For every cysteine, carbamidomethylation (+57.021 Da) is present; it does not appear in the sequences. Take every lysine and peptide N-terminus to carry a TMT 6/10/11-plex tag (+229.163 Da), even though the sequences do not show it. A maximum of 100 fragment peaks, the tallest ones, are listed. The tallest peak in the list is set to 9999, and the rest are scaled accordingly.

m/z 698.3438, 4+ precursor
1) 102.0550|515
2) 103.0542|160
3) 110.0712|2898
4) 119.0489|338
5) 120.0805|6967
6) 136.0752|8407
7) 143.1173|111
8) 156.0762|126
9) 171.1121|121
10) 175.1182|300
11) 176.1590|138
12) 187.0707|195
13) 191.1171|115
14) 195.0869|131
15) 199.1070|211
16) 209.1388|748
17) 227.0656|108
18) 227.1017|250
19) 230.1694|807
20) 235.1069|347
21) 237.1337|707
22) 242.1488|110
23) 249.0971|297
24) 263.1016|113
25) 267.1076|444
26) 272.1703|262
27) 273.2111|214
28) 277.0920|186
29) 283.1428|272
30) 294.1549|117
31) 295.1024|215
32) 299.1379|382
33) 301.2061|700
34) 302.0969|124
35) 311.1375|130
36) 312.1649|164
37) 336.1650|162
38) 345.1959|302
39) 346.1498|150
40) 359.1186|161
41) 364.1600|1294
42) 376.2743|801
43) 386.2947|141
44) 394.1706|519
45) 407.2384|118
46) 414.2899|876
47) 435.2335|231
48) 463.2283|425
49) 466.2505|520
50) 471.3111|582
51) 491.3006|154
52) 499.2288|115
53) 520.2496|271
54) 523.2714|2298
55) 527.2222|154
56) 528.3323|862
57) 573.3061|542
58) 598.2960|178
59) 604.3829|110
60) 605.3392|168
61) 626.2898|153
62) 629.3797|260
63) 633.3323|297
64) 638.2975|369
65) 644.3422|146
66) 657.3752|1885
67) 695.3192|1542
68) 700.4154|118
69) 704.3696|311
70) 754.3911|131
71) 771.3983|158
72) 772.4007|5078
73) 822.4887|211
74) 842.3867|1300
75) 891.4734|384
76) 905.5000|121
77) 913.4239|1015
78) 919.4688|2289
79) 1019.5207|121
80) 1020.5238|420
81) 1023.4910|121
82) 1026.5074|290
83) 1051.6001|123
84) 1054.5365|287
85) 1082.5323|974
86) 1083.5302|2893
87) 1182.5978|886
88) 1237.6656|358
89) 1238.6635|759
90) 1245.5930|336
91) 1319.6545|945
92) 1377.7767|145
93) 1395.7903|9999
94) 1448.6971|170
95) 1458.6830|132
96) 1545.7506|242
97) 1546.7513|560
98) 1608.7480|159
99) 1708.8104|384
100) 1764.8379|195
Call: AIGGEDFYYPEHVGLAFGDGHGPR
Probability: 0.99
Next best: none close
Calculated mass: 2789.3401 Da
Precursor mass error: +2.2 ppm
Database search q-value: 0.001
Taxon: Nematostella vectensis
Peak assignments: 102.0550 immonium E; 110.0712 immonium H; 120.0805 immonium F; 136.0752 immonium Y; 143.1173 int IG-28; 171.1121 int IG; 175.1182 y1; 187.0707 int GE; 195.0869 int GH; 199.1070 int PE-28; 209.1388 int HV-28; 227.1017 int PE; 230.1694 whole tag; 235.1069 int DF-28; 237.1337 int HV; 242.1488 int GLA; 249.0971 int EH-18; 263.1016 int DF; 267.1076 int EH; 272.1703 y2; 273.2111 a1; 294.1549 int HVG; 301.2061 b1; 302.0969 int GED; 311.1375 y6-17^2; 312.1649 y3-17; 346.1498 int PEH-18; 359.1186 int GGED; 364.1600 int PEH; 386.2947 a2; 407.2384 int HVGL; 414.2899 b2; 463.2283 int PEHV; 466.2505 y4; 471.3111 b3; 520.2496 int PEHVG; 523.2714 y5; 527.2222 int YPEH; 528.3323 b4; 629.3797 a5; 633.3323 int PEHVGL; 638.2975 y6; 657.3752 b5; 695.3192 y7; 754.3911 b6-18; 772.4007 b6; 842.3867 y8; 891.4734 a7; 913.4239 y9; 919.4688 b7; 1026.5074 y10; 1054.5365 a8; 1082.5323 b8; 1083.5302 y11; 1182.5978 y12; 1245.5930 b9; 1319.6545 y13; 1448.6971 y14; 1545.7506 y15; 1608.7480 b12; 1708.8104 y16; 1764.8379 b14

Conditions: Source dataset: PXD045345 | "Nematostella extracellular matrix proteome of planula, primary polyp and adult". Source species: Nematostella vectensis. Sample details: material: decellularized mesoglea (extracellular matrix). The proteins had been digested by trypsin. Instrument of acquisition: Q Exactive.